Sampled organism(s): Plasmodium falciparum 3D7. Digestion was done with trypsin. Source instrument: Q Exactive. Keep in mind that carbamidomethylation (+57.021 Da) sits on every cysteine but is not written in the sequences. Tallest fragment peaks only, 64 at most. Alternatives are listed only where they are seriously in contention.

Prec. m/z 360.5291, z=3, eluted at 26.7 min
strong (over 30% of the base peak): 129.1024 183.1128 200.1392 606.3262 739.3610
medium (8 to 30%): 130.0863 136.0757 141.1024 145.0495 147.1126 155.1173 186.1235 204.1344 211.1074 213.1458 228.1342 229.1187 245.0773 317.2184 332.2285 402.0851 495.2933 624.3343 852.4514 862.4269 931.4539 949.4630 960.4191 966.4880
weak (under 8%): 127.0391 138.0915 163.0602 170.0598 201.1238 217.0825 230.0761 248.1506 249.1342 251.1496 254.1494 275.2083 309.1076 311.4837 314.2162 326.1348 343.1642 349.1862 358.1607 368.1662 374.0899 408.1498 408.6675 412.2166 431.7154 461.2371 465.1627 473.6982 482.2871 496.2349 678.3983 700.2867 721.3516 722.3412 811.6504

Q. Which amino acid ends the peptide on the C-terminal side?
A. That is lysine (K).

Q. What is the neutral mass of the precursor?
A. Applying (m/z − 1.00728) × 3 yields 1078.565 Da.

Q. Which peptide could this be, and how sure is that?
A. INLDEYGKK [confident]

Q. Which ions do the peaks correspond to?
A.
* 739.3610 = y6
* 200.1392 = a2
* 606.3262 = y5-H2O
* 129.1024 = y1-H2O
* 495.2933 = y4
* 624.3343 = y5
* 228.1342 = b2
* 136.0757 = imm. Y
* 949.4630 = y8-NH3
* 852.4514 = y7
* 186.1235 = internal GK
* 332.2285 = y3
* 147.1126 = y1
* 211.1074 = b2-NH3
* 130.0863 = y1-NH3
* 245.0773 = internal DE
* 229.1187 = internal LD
* 966.4880 = y8
* 349.1862 = internal YGK
* 721.3516 = y6-H2O
* 201.1238 = internal LD-CO
* 275.2083 = y2
* 217.0825 = internal DE-CO
* 465.1627 = internal DEYG
* 722.3412 = y6-NH3
* 248.1506 = y4 2+
* 358.1607 = internal LDE
* 314.2162 = y3-H2O

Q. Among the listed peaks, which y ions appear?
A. y1, y2, y3, y4, y5, y6, y7 and y8.